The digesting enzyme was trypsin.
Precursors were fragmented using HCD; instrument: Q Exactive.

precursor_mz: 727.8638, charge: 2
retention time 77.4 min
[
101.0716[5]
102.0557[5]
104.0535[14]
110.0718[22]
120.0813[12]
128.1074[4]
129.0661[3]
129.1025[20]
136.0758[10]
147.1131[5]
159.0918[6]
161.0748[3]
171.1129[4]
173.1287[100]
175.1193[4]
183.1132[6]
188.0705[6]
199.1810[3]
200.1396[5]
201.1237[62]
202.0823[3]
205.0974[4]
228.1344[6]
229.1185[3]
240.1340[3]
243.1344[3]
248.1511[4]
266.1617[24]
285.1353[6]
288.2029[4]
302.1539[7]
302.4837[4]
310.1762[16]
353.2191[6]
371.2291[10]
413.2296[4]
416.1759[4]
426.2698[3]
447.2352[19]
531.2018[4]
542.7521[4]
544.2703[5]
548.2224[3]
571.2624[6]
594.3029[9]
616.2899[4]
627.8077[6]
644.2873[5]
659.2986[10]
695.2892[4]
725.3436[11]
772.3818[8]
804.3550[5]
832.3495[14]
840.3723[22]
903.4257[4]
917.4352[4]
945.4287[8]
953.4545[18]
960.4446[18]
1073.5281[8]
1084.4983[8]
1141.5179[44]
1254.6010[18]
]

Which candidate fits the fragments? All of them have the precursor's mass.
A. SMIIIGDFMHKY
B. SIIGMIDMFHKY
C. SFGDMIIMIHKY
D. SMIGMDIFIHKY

B
Matches among the b and y ions: 4 for A, 14 for B, 2 for C and 2 for D.

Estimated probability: 0.99
Peak labels: 173.1287 = a(2) | 201.1237 = b(2) | 1141.5179 = y(9) | 266.1617 = internal HK | 840.3723 = y(6) | 110.0718 = H immonium | 447.2352 = y(3) | 953.4545 = y(7) | 1254.6010 = y(10) | 310.1762 = y(2) | 104.0535 = M immonium | 120.0813 = F immonium | 725.3436 = y(5) | 371.2291 = b(4) | 136.0758 = Y immonium | 594.3029 = y(4) | 1084.4983 = y(8) | 302.1539 = internal IGM | 571.2624 = y(9)(2+) | 627.8077 = y(10)(2+) | 285.1353 = internal FH | 353.2191 = b(4)-H2O | 183.1132 = b(2)-H2O | 544.2703 = internal MFHK | 531.2018 = internal DMFH | 171.1129 = internal IG | 542.7521 = y(8)(2+) | 413.2296 = internal FHK | 416.1759 = internal MFH | 229.1185 = internal ID